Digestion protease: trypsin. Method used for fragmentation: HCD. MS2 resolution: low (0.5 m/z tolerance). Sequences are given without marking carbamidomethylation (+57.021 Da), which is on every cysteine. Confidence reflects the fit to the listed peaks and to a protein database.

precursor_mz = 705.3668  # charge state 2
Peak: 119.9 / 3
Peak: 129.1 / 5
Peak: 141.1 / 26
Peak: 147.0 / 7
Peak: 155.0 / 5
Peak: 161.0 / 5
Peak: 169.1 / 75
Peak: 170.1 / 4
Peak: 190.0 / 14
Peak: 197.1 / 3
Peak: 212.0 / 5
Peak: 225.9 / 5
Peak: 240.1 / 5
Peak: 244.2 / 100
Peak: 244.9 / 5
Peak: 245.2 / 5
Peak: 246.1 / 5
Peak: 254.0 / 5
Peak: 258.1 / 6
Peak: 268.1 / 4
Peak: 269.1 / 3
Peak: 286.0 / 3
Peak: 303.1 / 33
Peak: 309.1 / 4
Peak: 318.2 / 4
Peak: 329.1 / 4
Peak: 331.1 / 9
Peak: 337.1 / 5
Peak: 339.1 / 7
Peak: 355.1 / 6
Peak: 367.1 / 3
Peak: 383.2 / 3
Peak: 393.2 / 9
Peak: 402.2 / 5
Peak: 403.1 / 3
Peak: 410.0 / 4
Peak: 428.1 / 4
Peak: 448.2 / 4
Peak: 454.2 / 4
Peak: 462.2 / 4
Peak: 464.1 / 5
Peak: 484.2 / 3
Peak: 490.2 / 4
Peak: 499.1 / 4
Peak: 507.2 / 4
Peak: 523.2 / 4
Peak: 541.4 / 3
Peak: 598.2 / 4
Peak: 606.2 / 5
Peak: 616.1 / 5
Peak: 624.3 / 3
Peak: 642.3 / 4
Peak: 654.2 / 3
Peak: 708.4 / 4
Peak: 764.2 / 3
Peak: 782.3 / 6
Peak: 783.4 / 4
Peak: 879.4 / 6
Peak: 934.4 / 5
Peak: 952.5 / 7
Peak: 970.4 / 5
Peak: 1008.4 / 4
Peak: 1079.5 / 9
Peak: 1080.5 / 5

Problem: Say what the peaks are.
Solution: 244.2 [y3], 147.0 [y2], 952.5 [b11-H2O], 129.1 [y2-H2O], 970.4 [b11], 507.2 [b6-H2O], 598.2 [y7], 268.1 [b3], 454.2 [b5], 367.1 [b4]

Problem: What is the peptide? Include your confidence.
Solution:
1) LGPVSAEGTTGPVPAG (0.99)

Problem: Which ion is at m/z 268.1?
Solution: The ion b3 gives the peak at m/z 268.1; it corresponds to the first 3 residues (LGP), charge 1+.

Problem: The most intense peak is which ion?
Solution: Identity of m/z 244.2: y3 - the last 3 residues (PAG), charge 1+.

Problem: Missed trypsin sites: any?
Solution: None.

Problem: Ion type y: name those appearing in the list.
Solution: y2, y3 and y7.